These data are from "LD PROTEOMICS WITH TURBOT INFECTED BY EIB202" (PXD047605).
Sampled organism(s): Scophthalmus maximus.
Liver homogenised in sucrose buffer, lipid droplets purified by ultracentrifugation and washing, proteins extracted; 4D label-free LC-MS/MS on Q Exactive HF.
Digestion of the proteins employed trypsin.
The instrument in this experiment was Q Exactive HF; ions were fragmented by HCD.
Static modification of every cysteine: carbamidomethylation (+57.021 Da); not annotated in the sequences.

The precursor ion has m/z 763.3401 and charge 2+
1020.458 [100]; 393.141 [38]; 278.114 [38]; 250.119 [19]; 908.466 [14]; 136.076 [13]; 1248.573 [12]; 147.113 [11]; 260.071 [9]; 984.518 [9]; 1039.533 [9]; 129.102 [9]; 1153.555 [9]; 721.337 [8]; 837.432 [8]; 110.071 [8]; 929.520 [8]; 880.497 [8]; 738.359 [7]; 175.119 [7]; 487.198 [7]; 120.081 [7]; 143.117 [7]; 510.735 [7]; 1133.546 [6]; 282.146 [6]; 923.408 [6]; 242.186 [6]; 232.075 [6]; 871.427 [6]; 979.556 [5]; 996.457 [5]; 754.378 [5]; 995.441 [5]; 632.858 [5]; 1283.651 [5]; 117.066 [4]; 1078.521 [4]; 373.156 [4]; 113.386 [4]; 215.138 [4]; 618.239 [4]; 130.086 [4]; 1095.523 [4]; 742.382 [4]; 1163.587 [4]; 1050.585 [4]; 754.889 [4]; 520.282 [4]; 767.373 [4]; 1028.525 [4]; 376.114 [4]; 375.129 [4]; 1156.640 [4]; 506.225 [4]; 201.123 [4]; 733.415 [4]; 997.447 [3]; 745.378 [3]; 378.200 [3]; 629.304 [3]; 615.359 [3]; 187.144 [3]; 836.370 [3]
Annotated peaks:
  175.119 y1 +R
  721.337 y6
  836.370 y7 +D
  923.408 y8 +S
  1020.458 y9 +P
  510.735 y9^2
  1133.546 y10 +I
  1248.573 y11 +D
  278.114 b2 +NY
  393.141 b3 +D
  506.225 b4 +I
  375.129 b3-H2O
  376.114 b3-NH3
  250.119 a2
  136.076 Imm-Y
Best hit: NYDIPSDMTGAWR
Posterior probability: 99%
Other contenders: n/a
Elemental formula: C66H96N18O22S | Monoisotopic mass: 1524.6667 Da | Precursor mass error: -0.7 ppm | Share of listed intensity explained: 49% | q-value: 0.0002 | Neutral mass: 1524.666 Da | Residues the ladder does not order: N1-Y2, M8-W12